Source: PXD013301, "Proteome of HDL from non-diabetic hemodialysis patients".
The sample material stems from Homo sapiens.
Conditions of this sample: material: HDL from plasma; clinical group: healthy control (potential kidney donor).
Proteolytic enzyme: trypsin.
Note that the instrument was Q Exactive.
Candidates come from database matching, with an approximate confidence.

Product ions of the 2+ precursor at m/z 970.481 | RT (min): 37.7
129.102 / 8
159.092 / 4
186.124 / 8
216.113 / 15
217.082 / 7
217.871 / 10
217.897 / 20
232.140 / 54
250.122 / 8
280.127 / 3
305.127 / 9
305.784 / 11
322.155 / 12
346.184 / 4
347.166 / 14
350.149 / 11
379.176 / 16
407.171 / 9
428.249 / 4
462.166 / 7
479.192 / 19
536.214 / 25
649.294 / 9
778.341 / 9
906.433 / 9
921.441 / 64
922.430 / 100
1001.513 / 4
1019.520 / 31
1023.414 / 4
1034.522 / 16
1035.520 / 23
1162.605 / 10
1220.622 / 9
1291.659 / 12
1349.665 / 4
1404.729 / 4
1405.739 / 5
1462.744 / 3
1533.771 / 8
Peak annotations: 232.140 y2; 346.184 y3; 921.441 y8; 1034.522 y9; 1162.605 y10; 1291.659 y11; 1404.729 y12; 1533.771 y13; 407.171 b2; 536.214 b3; 649.294 b4; 778.341 b5; 906.433 b6; 1019.520 b7; 1001.513 b7-H2O; 216.113 a1; 379.176 a2; 159.092 W immonium; 1405.739 y12 M+1
Candidate: [+57.0215]-WYEIEKIPTTFENGR - moderate, 70%